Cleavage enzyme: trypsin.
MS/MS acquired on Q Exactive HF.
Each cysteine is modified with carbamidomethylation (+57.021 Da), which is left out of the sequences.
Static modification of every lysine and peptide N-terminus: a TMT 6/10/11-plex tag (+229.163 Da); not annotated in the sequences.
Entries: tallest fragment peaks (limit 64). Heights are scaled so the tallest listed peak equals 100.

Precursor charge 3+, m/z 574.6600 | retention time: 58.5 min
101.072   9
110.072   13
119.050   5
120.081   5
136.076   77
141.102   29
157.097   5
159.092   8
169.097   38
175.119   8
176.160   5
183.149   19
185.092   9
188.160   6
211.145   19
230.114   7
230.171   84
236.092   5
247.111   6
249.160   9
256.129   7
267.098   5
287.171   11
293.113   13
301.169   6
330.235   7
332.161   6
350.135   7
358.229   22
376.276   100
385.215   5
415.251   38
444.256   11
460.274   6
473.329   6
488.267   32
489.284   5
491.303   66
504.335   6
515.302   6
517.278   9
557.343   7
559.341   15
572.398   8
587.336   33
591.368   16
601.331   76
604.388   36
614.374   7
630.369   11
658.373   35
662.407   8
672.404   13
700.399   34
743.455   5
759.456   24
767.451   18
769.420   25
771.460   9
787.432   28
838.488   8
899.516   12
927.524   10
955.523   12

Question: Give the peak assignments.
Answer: [(101.072, "imm Q"), (136.076, "imm Y"), (141.102, "internal PA-28"), (157.097, "internal SP-28"), (159.092, "imm W"), (169.097, "internal PA"), (185.092, "internal SP"), (230.171, "whole tag"), (256.129, "internal SPA"), (330.235, "a1"), (332.161, "internal PAY"), (358.229, "b1"), (376.276, "y1"), (415.251, "b2"), (491.303, "y2"), (601.331, "b3"), (604.388, "y3"), (672.404, "a4"), (700.399, "b4"), (767.451, "y4"), (769.420, "b5-18"), (787.432, "b5"), (838.488, "y5"), (927.524, "a7"), (955.523, "b7")]

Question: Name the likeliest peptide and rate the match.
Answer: QGWVSPAYLDK (confidence 99%)

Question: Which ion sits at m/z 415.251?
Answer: The ion b2 gives the peak at m/z 415.251; it corresponds to the first 2 residues (QG), charge 1+.

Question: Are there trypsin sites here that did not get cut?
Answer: None present.

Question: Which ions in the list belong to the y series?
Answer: y1, y2, y3, y4 and y5.